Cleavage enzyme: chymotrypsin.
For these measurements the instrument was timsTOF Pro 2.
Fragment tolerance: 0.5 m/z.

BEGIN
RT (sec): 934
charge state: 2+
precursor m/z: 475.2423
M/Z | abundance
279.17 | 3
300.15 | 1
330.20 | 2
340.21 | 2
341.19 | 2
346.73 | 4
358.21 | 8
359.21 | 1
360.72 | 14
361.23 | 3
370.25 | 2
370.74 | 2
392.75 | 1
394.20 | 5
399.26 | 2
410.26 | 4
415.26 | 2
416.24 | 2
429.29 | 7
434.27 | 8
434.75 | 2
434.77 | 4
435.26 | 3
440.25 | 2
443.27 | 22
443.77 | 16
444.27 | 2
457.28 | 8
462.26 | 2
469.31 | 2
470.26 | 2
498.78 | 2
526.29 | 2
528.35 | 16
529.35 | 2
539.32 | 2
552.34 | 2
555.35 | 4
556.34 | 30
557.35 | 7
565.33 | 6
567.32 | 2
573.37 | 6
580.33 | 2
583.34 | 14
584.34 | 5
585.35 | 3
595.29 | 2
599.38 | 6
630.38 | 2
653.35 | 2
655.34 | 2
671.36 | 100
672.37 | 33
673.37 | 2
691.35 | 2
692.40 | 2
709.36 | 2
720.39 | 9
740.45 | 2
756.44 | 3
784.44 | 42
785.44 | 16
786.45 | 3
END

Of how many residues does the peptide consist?
It contains 8 residues.

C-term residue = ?
Methionine, M.

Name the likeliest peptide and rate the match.
#1 SNRVVDLM(ox) - 99%

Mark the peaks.
671.36 (b6) | 784.44 (b7) | 672.37 (b6 iso1) | 556.34 (b5) | 785.44 (b7 iso1) | 528.35 (a5) | 358.21 (b3) | 457.28 (b4) | 429.29 (a4) | 557.35 (b5 iso1) | 394.20 (y3) | 279.17 (y2) | 756.44 (a7) | 539.32 (b5-NH3) | 653.35 (b6-H2O) | 359.21 (b3 iso1)

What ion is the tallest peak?
The peak at m/z 671.36 is assigned to b6, which represents the first 6 residues (SNRVVD), charge 1+.